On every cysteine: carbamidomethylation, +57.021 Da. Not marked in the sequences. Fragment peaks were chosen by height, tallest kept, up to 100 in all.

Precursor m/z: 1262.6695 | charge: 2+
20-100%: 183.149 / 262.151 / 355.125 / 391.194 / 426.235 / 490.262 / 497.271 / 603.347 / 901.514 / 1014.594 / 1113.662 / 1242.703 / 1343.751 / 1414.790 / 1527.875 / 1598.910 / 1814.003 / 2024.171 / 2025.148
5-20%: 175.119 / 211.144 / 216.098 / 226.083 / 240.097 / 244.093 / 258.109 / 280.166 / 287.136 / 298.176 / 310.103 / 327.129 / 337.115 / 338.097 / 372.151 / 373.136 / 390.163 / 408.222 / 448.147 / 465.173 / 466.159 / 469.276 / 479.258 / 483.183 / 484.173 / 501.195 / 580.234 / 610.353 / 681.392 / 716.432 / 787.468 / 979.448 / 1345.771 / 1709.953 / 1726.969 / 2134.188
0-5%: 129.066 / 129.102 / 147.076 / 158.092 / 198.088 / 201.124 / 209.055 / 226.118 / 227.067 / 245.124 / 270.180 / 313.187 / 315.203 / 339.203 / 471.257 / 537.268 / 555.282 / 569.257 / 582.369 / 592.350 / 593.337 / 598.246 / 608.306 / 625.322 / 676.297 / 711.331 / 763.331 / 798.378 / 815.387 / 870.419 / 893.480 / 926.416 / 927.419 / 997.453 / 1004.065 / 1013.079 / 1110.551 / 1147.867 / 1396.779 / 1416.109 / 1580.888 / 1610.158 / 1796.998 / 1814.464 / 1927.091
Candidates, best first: {"ENEQPLSQALATEVINALLVESR": 0.99}
Molecular formula: C108H182N30O39 | Error: +2.5 ppm | Share of listed intensity explained: 83% | Measured neutral mass: 2523.324 Da | Order not fixed by the main ion series: E1-N2
Ions assigned: 158.092 = y1-NH3; 175.119 = y1; 183.149 = PL-CO internal; 201.124 = LS internal; 211.144 = PL internal; 216.098 = a2; 226.083 = b2-H2O; 226.118 = QP internal; 227.067 = b2-NH3; 240.097 = EQ-H2O internal; 244.093 = b2; 245.124 = y2-NH3; 258.109 = EQ internal; 262.151 = y2; 280.166 = PLS-H2O internal; 287.136 = SQA internal; 298.176 = PLS internal; 313.187 = QAL internal; 339.203 = QPL internal; 355.125 = b3-H2O; 372.151 = NEQ internal; 373.136 = b3; 391.194 = y3; 426.235 = QPLS internal; 483.183 = b4-H2O; 490.262 = y4; 497.271 = PLSQA internal; 501.195 = b4; 580.234 = b5-H2O; 598.246 = b5; 603.347 = y5; 610.353 = PLSQAL internal; 711.331 = b6; 716.432 = y6; 787.468 = y7; 901.514 = y8; 926.416 = b8; 927.419 = b8 iso1; 979.448 = b9-H2O; 997.453 = b9; 1004.065 = y19-NH3(2+); 1014.594 = y9; 1110.551 = b10; 1113.662 = y10; 1242.703 = y11; 1343.751 = y12; 1396.779 = y13-H2O; 1414.790 = y13; 1527.875 = y14; 1580.888 = y15-H2O; 1598.910 = y15; 1709.953 = y16-NH3; 1726.969 = y16; 1814.003 = y17; 1927.091 = y18; 2134.188 = y20-H2O

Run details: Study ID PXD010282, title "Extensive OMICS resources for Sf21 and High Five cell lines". Organisms in this study: Spodoptera frugiperda and Trichoplusia ni. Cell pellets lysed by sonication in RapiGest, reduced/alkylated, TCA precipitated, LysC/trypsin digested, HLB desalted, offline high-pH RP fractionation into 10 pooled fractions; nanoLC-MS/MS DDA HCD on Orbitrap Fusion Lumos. Protease used: trypsin. Processing: isotope clusters collapsed and converted to charge 1; other peaks left as measured.